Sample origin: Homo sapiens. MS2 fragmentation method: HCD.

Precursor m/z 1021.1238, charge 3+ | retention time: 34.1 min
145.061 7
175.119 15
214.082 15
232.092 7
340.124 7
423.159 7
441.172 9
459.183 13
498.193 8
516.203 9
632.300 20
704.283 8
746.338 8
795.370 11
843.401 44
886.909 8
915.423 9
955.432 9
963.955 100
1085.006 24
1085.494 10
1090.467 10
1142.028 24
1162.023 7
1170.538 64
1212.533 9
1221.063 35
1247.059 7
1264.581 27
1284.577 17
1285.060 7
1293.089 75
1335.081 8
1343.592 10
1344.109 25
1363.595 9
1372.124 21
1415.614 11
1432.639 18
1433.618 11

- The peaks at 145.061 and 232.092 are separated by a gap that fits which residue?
  Gap 87.031: serine (S), residue mass 87.032.

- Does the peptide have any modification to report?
  None to report.

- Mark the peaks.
  - 175.119: y1 +R
- 632.300: y6
- 746.338: y7 +N
- 1432.639: y14
- 843.401: y16 2+ +PR
- 915.423: y18 2+ +GS
- 963.955: y19 2+ +P
- 1085.006: y21 2+ +QN
- 1142.028: y22 2+ +N
- 1170.538: y23 2+ +G
- 1221.063: y24 2+ +T
- 1264.581: y25 2+ +S
- 1293.089: y26 2+ +G
- 1372.124: y28 2+ +GT
- 145.061: b2 +SG
- 232.092: b3 +S
- 1162.023: y23-NH3 2+
- 1284.577: y26-NH3 2+
- 214.082: b3-H2O
- 459.183: b6-H2O
- 516.203: b7-H2O
- 704.283: b9-H2O

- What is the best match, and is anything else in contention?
  SGSSGTGSTGNQNPGSPRPGSTGTWNPGSSER
Probability correct: 0.99
Lower-ranked matches: nothing close

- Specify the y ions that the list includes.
  y1, y6, y7, y14, y16, y18, y19, y21, y22, y23, y24, y25, y26 and y28.

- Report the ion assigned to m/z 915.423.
  m/z 915.423 is assigned as y18 2+, that is, the last 18 residues (GSPRPGSTGTWNPGSSER), charge 2+.

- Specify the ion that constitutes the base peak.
  Ion y19 2+ is the peak at m/z 963.955: the last 19 residues (PGSPRPGSTGTWNPGSSER), charge 2+.